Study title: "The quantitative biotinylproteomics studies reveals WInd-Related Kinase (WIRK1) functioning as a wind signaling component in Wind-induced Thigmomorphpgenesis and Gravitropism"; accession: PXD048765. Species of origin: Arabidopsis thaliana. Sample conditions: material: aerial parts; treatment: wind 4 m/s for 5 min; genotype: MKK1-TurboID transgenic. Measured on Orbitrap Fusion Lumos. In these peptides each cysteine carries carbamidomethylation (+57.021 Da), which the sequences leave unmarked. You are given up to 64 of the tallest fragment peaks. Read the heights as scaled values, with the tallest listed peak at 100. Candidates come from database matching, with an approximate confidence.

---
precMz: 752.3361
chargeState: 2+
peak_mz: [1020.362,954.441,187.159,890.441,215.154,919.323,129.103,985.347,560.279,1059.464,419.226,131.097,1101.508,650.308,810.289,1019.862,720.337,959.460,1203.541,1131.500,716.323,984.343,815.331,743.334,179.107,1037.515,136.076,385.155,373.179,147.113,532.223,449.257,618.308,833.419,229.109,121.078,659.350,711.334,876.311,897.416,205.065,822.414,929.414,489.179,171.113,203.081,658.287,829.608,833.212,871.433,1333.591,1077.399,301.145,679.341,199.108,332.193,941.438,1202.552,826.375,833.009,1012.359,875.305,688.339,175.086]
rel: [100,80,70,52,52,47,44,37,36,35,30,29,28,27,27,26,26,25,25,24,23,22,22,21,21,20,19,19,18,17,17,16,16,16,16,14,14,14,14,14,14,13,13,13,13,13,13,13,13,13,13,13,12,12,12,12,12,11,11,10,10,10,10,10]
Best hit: M[Oxidation]GPTFGAM[Oxidation]M[Oxidation]ISGQK
Reliability: 99%
Mods: oxidation on M1, oxidation on M8 and oxidation on M9 | Formula: C62H102N16O21S3 | Intensity explained: 33% | Protein: Thiamine thiazole synthase, chloroplastic (THI1, Q38814) | Location: 296-309
Interpreted peaks: y1-H2O = 129.103, y1 = 147.113, b2 = 205.065, y3 = 332.193, b4-H2O = 385.155, y4 = 419.226, b5-H2O = 532.223, y12-CH4SO++ = 618.308, y12++ = 650.308, y6 = 679.341, p-CH4SO++ = 720.337, p-H2O++ = 743.334, y7 = 826.375, y8-CH4SO = 833.419, y9-CH4SO = 890.441, y8 = 897.416, y9 = 954.441, y10-CH4SO = 1037.515, y10 = 1101.508, y11 = 1202.552